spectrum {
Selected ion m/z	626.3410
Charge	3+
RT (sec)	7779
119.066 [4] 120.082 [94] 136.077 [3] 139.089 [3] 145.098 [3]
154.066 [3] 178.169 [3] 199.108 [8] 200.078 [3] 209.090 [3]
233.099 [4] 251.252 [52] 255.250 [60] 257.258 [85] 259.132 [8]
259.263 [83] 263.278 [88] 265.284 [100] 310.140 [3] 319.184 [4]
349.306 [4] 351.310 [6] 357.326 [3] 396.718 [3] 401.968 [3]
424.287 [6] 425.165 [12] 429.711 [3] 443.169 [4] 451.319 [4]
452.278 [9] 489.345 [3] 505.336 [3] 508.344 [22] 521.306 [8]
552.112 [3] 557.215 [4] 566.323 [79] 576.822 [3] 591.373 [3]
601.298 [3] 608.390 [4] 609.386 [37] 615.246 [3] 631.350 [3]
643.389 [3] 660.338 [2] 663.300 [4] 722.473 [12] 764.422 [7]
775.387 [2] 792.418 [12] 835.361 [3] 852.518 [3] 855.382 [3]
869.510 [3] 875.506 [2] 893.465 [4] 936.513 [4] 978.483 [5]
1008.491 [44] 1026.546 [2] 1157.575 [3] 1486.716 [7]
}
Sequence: [+304.2071]-FNPETDFLTGK[+304.2071]
Probability correct: 90%
Close rivals: none
Modifications: a TMTpro tag on the N-terminus and a TMTpro tag on K11
Elemental formula: C74[13C]14H135N15[15N]4O25
Explained intensity: 35%
Fragment assignments:
  120.082 imm F
  424.287 a1
  451.319 y1
  452.278 b1
  508.344 y2
  566.323 b2
  591.373 y3-H2O
  609.386 y3
  722.473 y4
  764.422 a4
  775.387 b4-NH3
  792.418 b4
  852.518 y5-NH3
  893.465 b5
  1008.491 b6

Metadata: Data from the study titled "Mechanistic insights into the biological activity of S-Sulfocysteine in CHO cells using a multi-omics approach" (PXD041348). Taxon: Cricetulus griseus. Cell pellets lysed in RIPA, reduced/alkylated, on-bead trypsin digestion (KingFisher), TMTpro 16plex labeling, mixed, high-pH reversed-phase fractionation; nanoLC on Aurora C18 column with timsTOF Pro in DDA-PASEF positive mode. The sample: run type: fraction series; strain: CHO-K1 GS; material: cells; extract: tryptic peptides, high pH reversed-phase fraction; fraction: fraction 3. The peptides come from proteins digested with trypsin. The mass spectrometer was timsTOF Pro.